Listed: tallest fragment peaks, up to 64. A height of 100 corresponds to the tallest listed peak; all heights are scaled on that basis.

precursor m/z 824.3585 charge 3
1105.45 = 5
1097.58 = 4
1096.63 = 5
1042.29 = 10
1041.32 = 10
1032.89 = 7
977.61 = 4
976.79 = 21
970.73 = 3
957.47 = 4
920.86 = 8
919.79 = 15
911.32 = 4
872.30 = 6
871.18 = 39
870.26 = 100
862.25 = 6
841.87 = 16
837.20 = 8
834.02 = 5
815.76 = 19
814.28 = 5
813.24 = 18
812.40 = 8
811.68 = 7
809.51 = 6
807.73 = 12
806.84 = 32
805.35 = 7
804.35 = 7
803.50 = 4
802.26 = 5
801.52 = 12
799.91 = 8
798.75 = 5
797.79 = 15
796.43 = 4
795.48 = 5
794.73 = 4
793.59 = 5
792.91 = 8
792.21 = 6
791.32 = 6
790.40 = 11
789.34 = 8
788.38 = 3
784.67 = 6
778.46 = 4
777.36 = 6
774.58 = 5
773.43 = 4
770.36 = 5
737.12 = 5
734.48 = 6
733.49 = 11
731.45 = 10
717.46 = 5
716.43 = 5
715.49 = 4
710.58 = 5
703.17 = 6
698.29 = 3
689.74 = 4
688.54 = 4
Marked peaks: y14++ at 813.24; y16++ at 870.26; y17++ at 919.79; y18++ at 976.79; y19++ at 1041.32; b6+ at 733.49; b7+ at 790.40; b6+ 13C at 734.48; b7+ 13C at 791.32
Assignment: FDQENVGGGYGEQQQQSGYHSR [more likely than not, 80%]; or anything else [less likely, 20%]

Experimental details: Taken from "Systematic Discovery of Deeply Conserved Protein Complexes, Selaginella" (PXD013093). Organism: Selaginella moellendorffii. Sample conditions: run type: fraction series; material: green tissue; extract: native protein extract, size exclusion chromatography; fraction: SEC fraction 05. Proteolysis was carried out with trypsin. The mass spectrometer was Orbitrap Fusion Lumos. Fragment tolerance: 0.5 m/z.